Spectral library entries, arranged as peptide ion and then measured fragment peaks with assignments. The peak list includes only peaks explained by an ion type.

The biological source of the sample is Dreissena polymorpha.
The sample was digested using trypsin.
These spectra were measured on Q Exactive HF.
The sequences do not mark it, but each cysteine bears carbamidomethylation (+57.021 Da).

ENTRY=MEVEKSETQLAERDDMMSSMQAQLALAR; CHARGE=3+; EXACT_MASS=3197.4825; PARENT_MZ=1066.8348
[229.119] 66 EV internal; [233.094] 285 a2; [240.134] 398 EK-H2O internal; [258.146] 176 EK internal; [261.090] 929 b2
[359.239] 50 y3; [360.159] 389 b3; [430.279] 70 y4; [489.200] 241 b4; [671.422] 75 y6
[704.336] 163 b6; [742.460] 102 y7; [823.881] 56 b14^2+; [833.381] 74 b7; [870.515] 212 y8
[881.407] 65 b15^2+; [912.424] 170 y16^2+; [980.145] 87 y26^3+; [1001.549] 102 y9; [1012.468] 168 y18^2+
[1012.967] 268 y18^2+ 13C; [1061.159] 238 precursor-NH3^3+; [1088.592] 194 y10; [1124.541] 75 y20-NH3^2+; [1133.043] 80 y20^2+
[1133.545] 201 y20^2+ 13C; [1175.609] 393 y11; [1183.567] 504 y21^2+; [1248.093] 299 y22^2+; [1282.608] 176 y23-H2O^2+
[1291.602] 999 y23^2+; [1306.654] 86 y12; [1355.668] 384 y24^2+; [1411.659] 99 y25-NH3^2+; [1420.181] 91 y25^2+
[1420.669] 443 y13-NH3; [1437.707] 300 y13; [1469.707] 192 y26^2+; [1552.729] 72 y14
Confidence: near certain, 99%

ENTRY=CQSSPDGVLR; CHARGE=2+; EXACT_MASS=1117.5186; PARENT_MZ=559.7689
[84.045] 44 Q-NH3 immonium; [86.097] 765 L/I immonium; [133.043] 581 a1; [158.092] 35 y1-NH3; [175.119] 222 y1
[185.165] 608 VL-CO internal; [213.160] 265 VL internal; [271.085] 92 b2-H2O; [271.176] 42 y2-NH3; [272.071] 195 b2-NH3
[288.203] 80 y2; [289.097] 344 b2; [328.691] 170 y6^2+; [358.116] 99 b3-H2O; [376.128] 122 b3
[444.293] 699 y4; [445.148] 44 b4-H2O; [470.743] 40 y9-H2O^2+; [656.372] 736 y6; [743.406] 324 y7
[812.428] 45 y8-H2O; [830.436] 999 y8
Confidence: near certain, 99%

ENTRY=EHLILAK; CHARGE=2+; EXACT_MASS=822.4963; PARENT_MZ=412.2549
[84.045] 91 E-H2O immonium; [84.081] 422 K-NH3 immonium; [86.097] 999 L/I immonium; [102.055] 35 a1; [110.071] 191 H immonium
[129.102] 473 y1-H2O; [130.086] 288 y1-NH3; [147.112] 378 y1; [199.180] 33 LI-CO internal; [200.139] 37 y2-H2O
[201.121] 23 y2-NH3; [218.149] 197 y2; [227.174] 88 LI internal; [249.098] 373 b2-H2O; [251.149] 75 HL internal
[267.109] 167 b2; [331.234] 149 y3; [340.260] 44 LIL internal; [347.732] 119 y6^2+; [362.180] 216 b3-H2O
[380.193] 174 b3; [403.247] 85 precursor-H2O^2+; [444.316] 88 y4; [475.264] 129 b4-H2O; [493.274] 35 b4
[557.398] 114 y5
Confidence: near certain, 99%

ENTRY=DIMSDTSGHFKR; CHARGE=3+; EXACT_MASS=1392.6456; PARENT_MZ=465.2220
[104.053] 181 M immonium; [110.072] 112 H immonium; [120.081] 238 F immonium; [158.092] 55 y1-NH3; [175.119] 329 y1
[191.086] 99 MS-CO internal; [201.123] 999 a2; [203.066] 44 SD internal; [219.079] 26 MS internal; [229.119] 103 b2
[303.214] 51 y2; [322.683] 26 y5^2+; [334.107] 25 MSD internal; [366.200] 25 y6^2+; [416.722] 103 y7^2+
[450.279] 68 y3; [474.237] 27 y8^2+; [508.748] 25 y9-H2O^2+; [517.754] 98 y9^2+; [583.274] 71 y10^2+
[587.341] 55 y4; [644.366] 113 y5; [731.393] 159 y6; [832.444] 96 y7; [947.465] 89 y8
[1034.503] 95 y9
Confidence: near certain, 99%